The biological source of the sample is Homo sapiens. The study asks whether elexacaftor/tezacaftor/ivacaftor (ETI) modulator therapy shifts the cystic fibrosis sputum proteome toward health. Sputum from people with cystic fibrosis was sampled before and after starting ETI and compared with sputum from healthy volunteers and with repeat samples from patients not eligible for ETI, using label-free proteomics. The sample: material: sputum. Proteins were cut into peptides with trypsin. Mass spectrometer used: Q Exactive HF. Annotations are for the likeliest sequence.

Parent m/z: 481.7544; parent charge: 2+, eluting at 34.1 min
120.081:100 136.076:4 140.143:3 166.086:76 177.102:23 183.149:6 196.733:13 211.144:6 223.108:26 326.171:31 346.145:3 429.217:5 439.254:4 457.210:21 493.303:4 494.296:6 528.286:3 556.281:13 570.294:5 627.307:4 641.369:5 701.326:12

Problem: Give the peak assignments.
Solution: Imm-F = 120.081 | y1 = 166.086 | internal-PLD = 326.171 | y2 = 223.108 | internal-PLDM = 457.210 | internal-PLDMV = 556.281 | a2 = 183.149 | b2 = 211.144 | b5 = 570.294 | b4 = 439.254 | internal-DMV = 346.145

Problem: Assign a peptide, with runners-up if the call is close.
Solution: IPLDMVAGF
Reliability: confident

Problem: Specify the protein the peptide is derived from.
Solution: BPI fold-containing family B member 1 (BPIFB1, Q8TDL5), residues 112 to 120.

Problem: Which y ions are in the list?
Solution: y1 and y2.